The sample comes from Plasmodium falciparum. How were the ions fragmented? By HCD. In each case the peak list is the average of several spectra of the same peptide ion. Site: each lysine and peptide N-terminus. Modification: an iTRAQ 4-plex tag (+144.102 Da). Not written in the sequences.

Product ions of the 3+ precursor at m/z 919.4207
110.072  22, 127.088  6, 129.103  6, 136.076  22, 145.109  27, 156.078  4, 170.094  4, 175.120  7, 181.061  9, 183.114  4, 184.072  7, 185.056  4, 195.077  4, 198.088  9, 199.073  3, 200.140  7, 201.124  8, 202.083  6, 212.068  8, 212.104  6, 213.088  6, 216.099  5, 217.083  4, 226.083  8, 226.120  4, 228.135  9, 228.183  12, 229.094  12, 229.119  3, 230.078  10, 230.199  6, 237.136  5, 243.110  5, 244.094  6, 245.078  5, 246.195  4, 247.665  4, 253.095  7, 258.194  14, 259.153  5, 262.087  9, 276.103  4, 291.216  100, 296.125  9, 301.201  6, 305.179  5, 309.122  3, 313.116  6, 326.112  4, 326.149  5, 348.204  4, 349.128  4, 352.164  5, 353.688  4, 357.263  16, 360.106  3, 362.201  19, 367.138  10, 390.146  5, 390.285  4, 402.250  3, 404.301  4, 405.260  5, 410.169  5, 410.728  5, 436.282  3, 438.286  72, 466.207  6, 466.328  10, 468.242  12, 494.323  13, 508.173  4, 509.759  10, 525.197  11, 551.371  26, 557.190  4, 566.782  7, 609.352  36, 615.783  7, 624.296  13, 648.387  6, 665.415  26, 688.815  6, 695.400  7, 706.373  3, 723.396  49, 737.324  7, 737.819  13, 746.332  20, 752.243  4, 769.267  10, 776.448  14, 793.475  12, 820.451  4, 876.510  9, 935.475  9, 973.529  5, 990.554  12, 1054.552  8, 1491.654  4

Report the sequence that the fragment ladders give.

The precursor at m/z 919.4207, charge 3+, has a neutral mass of 2755.240 Da.

y ladder as read from the C-terminus, with water plus a proton (19.018) as the base:
y1 291.216: +272.198 = K(+144.10)
y2 438.286: +147.070 = F
y3 551.371: +113.085 = L/I
y4 665.415: +114.044 = N
y5 793.475: +128.060 = Q
y7 1054.552: +261.077 = maybe M(+15.99) + N; order not shown
Final y -> MH+: 1701.70 = a gap that this step does not resolve

b ions read from the N-terminal end; the starting point is a proton (1.007):
b1 258.194: +257.187 = L/I with the terminal +144.10
b2 357.263: +99.069 = V
b3 494.323: +137.060 = H
b4 609.352: +115.029 = D
b5 723.396: +114.044 = N
b6 820.451: +97.055 = P
b7 935.475: +115.024 = D

From b 935.475, y 1054.552 and the neutral mass: 767.23 = a gap that this step does not resolve

Reading, N- to C-terminus: LVHDNPD{767.23}{261.077}QNLFK (unresolved stretches are given as masses). L is written for L/I.

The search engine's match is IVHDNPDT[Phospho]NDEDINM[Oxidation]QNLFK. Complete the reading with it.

Gap 767.23 -> T[Phospho]NDEDI (767.237)
Gap 261.077 -> NM[Oxidation] (261.078)
Total: 2755.240 Da calculated, 2755.240 Da from the precursor.

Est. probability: 0.99
Ions assigned: 291.216 [y1]; 438.286 [y2]; 551.371 [y3]; 665.415 [y4]; 793.475 [y5]; 1054.552 [y7]; 258.194 [b1]; 357.263 [b2]; 494.323 [b3]; 247.665 [b3++]; 609.352 [b4]; 305.179 [b4++]; 723.396 [b5]; 362.201 [b5++]; 820.451 [b6]; 410.728 [b6++]; 935.475 [b7]; 468.242 [b7++]; 648.387 [y4-NH3]; 776.448 [y5-NH3]; 876.510 [y6-CH4SO]; 990.554 [y7-CH4SO]; 353.688 [b5-NH3++]; 509.759 [b8-H3PO4++]; 566.782 [b9-H3PO4++]; 624.296 [b10-H3PO4++]; 688.815 [b11-H3PO4++]; 1491.654 [b12-H3PO4]; 746.332 [b12-H3PO4++]; 230.199 [a1]; 466.328 [a3]; 695.400 [a5]; 200.140 [int. IN-CO]; 201.124 [int. DI-CO]; 202.083 [int. DN-CO]; 212.104 [int. NP]; 213.088 [int. PD]; 217.083 [int. DE-CO]; 228.135 [int. IN]; 229.119 [int. DI]; 230.078 [int. DN]; 237.136 [int. VH]; 243.110 [int. QN]; 245.078 [int. DE]; 253.095 [int. HD]; 262.087 [int. NM[Oxidation]]; 276.103 [int. M[Oxidation]Q]; 352.164 [int. VHD]; 360.106 [int. DED]; 367.138 [int. HDN]; 390.146 [int. NM[Oxidation]Q]; 466.207 [int. VHDN]; 110.072 [immonium H]; 145.109 [cleaved tag]